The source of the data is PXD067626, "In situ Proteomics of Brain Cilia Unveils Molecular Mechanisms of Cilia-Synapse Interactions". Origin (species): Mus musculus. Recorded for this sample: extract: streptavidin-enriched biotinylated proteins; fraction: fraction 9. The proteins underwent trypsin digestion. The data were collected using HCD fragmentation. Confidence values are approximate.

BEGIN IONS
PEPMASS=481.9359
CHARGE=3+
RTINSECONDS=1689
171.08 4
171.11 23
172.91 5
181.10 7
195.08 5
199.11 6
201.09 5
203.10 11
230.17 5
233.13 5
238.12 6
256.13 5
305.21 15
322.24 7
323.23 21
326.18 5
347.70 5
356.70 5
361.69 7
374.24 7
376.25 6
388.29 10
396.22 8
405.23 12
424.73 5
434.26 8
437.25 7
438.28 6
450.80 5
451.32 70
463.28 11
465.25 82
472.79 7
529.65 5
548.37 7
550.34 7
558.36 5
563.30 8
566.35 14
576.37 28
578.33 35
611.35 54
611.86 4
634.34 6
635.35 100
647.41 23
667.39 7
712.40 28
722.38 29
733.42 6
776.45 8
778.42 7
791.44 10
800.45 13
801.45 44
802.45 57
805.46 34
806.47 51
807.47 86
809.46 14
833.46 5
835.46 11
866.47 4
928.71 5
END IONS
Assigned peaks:
451.32 y1
611.35 y2
712.40 y3
356.70 y3++
809.46 y4
405.23 y4++
866.47 y5
465.25 b1
578.33 b2
635.35 b3
833.46 b5
347.70 y3-H2O++
791.44 y4-H2O
396.22 y4-H2O++
424.73 y5-H2O++
437.25 a1
550.34 a2
171.11 internal LG
181.10 internal PT-H2O
199.11 internal PT
238.12 internal GPT-H2O
256.13 internal GPT
305.21 cleaved tag
Matches: {"(tmtpro)-C(cam)LGPTC(cam)K(tmtpro)": "high"}
Modifications: a TMTpro tag on the N-terminus, carbamidomethylation on C1, carbamidomethylation on C6 and a TMTpro tag on K7; Formula: C49[13C]14H108N12[15N]4O17S2; Monoisotopic mass: 1442.7871 Da; Precursor mass error: -0.8 ppm; Matched intensity: 46%; Bond coverage: 6 of 6; Protein match: Beta-adducin (Add2, Q9QYB8); Species: Mus musculus; Neutral mass: 1442.786 Da